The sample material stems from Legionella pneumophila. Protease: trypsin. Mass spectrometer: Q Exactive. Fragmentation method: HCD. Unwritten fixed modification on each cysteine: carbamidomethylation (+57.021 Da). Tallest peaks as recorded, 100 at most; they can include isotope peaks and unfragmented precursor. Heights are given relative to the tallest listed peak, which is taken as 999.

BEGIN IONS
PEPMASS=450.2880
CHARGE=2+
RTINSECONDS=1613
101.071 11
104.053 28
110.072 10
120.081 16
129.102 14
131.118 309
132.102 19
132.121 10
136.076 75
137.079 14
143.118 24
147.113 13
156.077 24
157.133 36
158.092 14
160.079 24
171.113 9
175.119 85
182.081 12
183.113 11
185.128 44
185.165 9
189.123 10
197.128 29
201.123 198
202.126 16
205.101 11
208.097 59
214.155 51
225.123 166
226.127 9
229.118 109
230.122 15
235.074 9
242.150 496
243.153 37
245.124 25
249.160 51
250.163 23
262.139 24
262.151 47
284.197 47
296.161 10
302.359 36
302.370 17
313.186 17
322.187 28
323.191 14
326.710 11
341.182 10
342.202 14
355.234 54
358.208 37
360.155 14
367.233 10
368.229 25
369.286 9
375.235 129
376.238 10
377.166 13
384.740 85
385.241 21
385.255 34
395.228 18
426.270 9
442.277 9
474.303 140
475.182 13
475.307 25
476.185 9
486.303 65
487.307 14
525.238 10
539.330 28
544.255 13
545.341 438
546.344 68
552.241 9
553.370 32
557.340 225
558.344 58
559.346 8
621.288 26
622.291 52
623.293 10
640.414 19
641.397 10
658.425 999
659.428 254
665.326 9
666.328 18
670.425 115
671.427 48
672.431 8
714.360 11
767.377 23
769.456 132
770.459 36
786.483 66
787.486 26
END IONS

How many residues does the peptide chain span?
Peptide length = 8 residues.

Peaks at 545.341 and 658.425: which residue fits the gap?
A residue mass of 113.084, that of leucine or isoleucine (L/I), matches the observed gap of 113.084.

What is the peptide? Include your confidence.
1. LQLAVISR | 0.99

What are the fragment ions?
101.07,imm. Q
143.12,AV-CO internal
157.13,LA-CO internal
158.09,y1-NH3
171.11,AV internal
175.12,y1
183.11,IS-H2O internal
185.13,LA internal
201.12,IS internal
202.13,IS internal+i
214.16,a2
225.12,b2-NH3
226.13,b2-NH3+i
242.15,b2
243.15,b2+i
245.12,y2-NH3
262.15,y2
284.20,LAV internal
313.19,QLA internal
355.23,b3
358.21,y3-NH3
375.24,y3
376.24,y3+i
384.74,y7-H2O²⁺
385.24,y7-H2O²⁺+i
426.27,b4
474.30,y4
475.31,y4+i
545.34,y5
546.34,y5+i
640.41,y6-H2O
641.40,y6-NH3
658.43,y6
659.43,y6+i
769.46,y7-NH3
770.46,y7-NH3+i
786.48,y7
787.49,y7+i

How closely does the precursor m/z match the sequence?
Theoretical m/z 450.2873; mass error +1.6 ppm.

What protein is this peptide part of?
Penicillin-binding protein activator (O6C86_11135, A0AAP3MDR9), residues 209 to 216 (not unique: other genes encoding it, 6).

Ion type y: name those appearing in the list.
y1, y2, y3, y4, y5, y6 and y7.